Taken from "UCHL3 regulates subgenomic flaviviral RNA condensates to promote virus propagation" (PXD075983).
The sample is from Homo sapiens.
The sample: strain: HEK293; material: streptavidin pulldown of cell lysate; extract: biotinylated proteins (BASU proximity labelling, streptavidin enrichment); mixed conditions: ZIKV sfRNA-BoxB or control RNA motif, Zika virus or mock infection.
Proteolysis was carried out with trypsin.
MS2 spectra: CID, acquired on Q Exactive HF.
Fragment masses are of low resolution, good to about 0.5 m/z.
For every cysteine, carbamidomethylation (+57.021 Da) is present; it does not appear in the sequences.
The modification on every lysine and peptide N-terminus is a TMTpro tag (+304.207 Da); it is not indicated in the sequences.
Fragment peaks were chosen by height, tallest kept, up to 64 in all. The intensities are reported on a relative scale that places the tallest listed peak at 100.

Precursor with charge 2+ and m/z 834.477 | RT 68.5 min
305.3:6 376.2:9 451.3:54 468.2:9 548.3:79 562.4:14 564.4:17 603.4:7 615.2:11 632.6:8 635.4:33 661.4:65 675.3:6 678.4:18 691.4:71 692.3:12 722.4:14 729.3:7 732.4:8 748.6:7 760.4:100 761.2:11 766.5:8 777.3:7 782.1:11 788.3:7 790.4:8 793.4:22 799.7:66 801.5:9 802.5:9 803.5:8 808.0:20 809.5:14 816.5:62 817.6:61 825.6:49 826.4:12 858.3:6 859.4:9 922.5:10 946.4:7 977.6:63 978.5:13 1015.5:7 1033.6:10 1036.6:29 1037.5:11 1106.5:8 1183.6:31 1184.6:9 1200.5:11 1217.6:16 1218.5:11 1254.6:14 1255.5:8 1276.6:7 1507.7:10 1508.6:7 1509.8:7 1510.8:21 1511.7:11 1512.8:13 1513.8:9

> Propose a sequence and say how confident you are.
SGLEPASSPSK, probability 0.99

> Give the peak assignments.
451.3	y1
562.4	b3
635.4	y3
691.4	b4
692.3	b4 13C
722.4	y4
788.3	b5
809.5	y5
825.6	prec-H2O++
859.4	b6
946.4	b7
977.6	y7
978.5	y7 13C
1015.5	b8-H2O
1033.6	b8
1217.6	b10
1218.5	b10 13C
1276.6	y10